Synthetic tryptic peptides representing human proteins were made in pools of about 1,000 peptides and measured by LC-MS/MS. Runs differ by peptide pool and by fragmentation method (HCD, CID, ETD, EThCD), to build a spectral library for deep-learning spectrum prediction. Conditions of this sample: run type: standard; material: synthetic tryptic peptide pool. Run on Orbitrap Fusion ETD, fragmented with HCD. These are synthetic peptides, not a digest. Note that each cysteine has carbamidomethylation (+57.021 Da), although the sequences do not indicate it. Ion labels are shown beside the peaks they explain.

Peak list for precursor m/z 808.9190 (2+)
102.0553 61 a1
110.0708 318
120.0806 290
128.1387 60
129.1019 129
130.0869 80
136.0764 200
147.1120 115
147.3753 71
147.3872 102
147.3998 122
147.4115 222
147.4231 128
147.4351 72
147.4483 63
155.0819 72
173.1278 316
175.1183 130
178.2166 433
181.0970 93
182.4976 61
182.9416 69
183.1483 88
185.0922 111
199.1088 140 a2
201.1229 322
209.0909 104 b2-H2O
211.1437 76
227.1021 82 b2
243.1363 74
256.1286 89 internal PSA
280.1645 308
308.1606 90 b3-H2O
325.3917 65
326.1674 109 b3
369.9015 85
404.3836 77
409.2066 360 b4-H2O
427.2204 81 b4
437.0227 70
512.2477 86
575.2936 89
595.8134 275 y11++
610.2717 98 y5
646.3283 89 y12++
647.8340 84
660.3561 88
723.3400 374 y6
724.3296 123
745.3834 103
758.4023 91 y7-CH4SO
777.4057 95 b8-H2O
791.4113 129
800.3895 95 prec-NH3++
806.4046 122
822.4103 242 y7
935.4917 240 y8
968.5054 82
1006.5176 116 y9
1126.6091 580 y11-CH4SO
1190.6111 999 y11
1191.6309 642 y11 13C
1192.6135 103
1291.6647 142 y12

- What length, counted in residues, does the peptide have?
  Peptide length = 15 residues.

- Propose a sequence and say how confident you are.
  EPVTPSALVLM(ox)SRSN
How sure: 99%

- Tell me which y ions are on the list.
  y5, y6, y7, y8, y9, y11 and y12.

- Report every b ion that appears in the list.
  b2, b3 and b4.